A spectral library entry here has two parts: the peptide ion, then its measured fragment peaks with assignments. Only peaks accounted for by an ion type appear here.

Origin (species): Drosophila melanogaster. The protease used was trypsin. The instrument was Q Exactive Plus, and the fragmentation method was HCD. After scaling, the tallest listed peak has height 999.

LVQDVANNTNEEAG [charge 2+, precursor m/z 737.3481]
102.056	574	E immonium
147.077	972	y2
185.165	726	a2
213.160	754	b2
216.098	255	int NT
241.082	180	int EE-H2O
244.093	796	int QD
258.109	386	y3-H2O
259.092	355	int EE
276.119	199	y3
341.219	748	b3
343.161	479	int VQD
373.136	257	int NEE
456.246	977	b4
527.317	407	a5
555.315	999	b5
626.352	479	b6
854.437	196	b8
955.483	206	b9
1198.575	237	b11
Est. probability: 99%

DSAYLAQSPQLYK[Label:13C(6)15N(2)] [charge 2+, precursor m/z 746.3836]
136.076	503	Y immonium
137.117	252	y1-H2O
155.127	231	y1
185.056	185	b2-H2O
235.108	101	int AY
256.093	617	b3-H2O
274.104	654	b3
318.191	175	y2
409.172	149	a4
437.167	401	b4
550.251	156	b5
656.386	367	y5
743.418	474	y6
854.451	158	y7-NH3
871.478	376	y7
942.514	999	y8
1055.598	613	y9
1218.662	124	y10
Est. probability: 99%